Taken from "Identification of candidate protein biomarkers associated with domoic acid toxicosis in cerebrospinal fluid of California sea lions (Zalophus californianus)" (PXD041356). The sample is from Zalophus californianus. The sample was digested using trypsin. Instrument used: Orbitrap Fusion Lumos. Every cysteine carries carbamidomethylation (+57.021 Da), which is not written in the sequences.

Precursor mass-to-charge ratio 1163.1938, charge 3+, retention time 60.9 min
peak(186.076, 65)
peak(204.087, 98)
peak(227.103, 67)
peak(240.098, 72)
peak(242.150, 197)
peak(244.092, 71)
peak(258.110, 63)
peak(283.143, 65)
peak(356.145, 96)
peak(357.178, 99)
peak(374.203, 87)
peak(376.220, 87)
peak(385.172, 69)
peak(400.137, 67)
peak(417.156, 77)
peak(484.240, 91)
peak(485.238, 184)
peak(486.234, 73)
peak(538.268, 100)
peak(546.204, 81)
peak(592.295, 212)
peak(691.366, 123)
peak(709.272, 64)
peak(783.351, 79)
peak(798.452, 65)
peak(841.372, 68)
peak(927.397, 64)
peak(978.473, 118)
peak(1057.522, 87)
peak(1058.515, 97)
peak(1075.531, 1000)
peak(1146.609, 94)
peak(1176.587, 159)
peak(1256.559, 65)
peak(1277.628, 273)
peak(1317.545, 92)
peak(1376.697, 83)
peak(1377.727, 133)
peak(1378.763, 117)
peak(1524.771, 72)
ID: IQDQPEESSLECQQEYFVTTPGTEVSETQK
Match probability: 90%
PTMs: only the fixed ones
Elemental formula: C147H227N37O59S
Theoretical neutral mass: 3486.5621 Da
Precursor error: -0.7 ppm
Explained intensity: 72%
Bonds covered: 12 of 29
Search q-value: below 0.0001
Protein match: Ankyrin-2 isoform X1 (ANK2, A0A6P9FIP4)
Explained peaks: int(PE) (227.103), int(QE-18) (240.098), b2 (242.150), int(QD) (244.092), int(QE) (258.110), int(PEE) (356.145), b3 (357.178), y3 (376.220), int(PGTE) (385.172), int(CQQ) (417.156), int(PGTEV) (484.240), b4 (485.238), y10(2+) (538.268), y5 (592.295), y6 (691.366), y9 (978.473), y10-18 (1057.522), y10-17 (1058.515), y10 (1075.531), y11 (1176.587), b11 (1256.559), y12 (1277.628), y13 (1376.697)